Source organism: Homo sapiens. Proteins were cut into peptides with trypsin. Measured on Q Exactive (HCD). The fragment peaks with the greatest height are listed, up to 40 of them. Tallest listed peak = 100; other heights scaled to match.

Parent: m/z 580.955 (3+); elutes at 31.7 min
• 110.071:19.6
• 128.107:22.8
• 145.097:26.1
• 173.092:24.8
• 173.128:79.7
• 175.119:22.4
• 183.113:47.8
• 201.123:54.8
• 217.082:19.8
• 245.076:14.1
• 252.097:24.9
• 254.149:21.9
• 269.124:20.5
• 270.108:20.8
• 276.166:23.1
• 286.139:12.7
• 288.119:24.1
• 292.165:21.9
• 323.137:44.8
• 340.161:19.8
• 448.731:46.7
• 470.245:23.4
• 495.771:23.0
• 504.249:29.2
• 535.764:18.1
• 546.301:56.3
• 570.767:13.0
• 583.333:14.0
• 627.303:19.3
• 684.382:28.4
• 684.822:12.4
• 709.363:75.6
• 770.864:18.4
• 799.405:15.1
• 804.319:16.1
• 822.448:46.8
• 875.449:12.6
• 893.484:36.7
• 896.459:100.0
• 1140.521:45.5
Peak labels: 175.119: y1 +R, 276.166: y2 +T, 470.245: y3 +H[+57.0215], 583.333: y4 +L, 292.165: y4++, 684.382: y5 +T, 799.405: y6 +D, 896.459: y7 +P, 448.731: y7++, 1140.521: y9 +DE, 570.767: y9++, 627.303: y10++ +L, 684.822: y11++ +D, 770.864: y13++ +AT, 201.123: b2 +VT, 504.249: y8-H2O++, 183.113: b2-H2O, 254.149: b3-H2O, 173.128: a2, 145.097: TA-CO internal, 173.092: TA internal, 217.082: TD internal, 245.076: DE internal, 270.108: ATD-H2O internal, 288.119: ATD internal, 110.071: H immonium
Best candidate: VTATDLDEPDTLH[+57.0215]TR (confidence 0.90)
Formula: C72H117N21O29; Monoisotopic mass: 1739.8326 Da; Cleavages seen: 11 of 14; Protein match: Desmocollin-1 (DSC1, Q08554); Residues: 264-278; Order not shown by the fragments: V1-T2, A3-T4, D7-E8